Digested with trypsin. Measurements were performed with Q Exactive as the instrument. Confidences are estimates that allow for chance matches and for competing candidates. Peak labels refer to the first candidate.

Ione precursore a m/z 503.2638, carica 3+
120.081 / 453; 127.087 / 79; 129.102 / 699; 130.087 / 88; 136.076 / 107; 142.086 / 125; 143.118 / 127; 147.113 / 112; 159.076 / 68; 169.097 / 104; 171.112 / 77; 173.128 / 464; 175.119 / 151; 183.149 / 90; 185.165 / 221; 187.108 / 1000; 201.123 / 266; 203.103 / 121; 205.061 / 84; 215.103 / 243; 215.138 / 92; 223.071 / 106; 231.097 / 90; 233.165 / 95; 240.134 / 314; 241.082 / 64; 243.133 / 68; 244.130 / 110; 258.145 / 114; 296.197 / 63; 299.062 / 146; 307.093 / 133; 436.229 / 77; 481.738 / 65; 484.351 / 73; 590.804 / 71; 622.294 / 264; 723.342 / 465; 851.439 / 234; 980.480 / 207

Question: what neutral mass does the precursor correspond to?
The expression (m/z − 1.00728) × 3 evaluates to 1506.770 Da.

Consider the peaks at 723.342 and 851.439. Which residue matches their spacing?
A residue mass of 128.095, that of lysine (K), matches the observed gap of 128.097.

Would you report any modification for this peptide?
Modifications to report: none.

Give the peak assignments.
120.08 immonium F | 159.08 TG internal | 173.13 IS-CO internal | 175.12 y1+ | 187.11 a2+ | 201.12 IS internal | 215.10 b2+ | 215.14 IE-CO internal | 240.13 EK-H2O internal | 243.13 IE internal | 258.15 EK internal | 436.23 y3+ | 481.74 y8-H2O++ | 590.80 y10++ | 622.29 y5+ | 723.34 y6+ | 851.44 y7+ | 980.48 y8+

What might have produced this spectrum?
DVISIEKTGENFR
Match confidence: firm, 99%

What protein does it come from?
40S ribosomal protein S4 (AA0117_g1946, A0A177E256, Alternaria alternata), residues 88 to 100 (not unique: other genes encoding it, 1).

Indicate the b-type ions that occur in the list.
b2.

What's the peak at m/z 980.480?
At m/z 980.480 the ion is y8+, which denotes the last 8 residues (EKTGENFR), charge 1+.

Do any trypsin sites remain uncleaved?
1 found, after K7.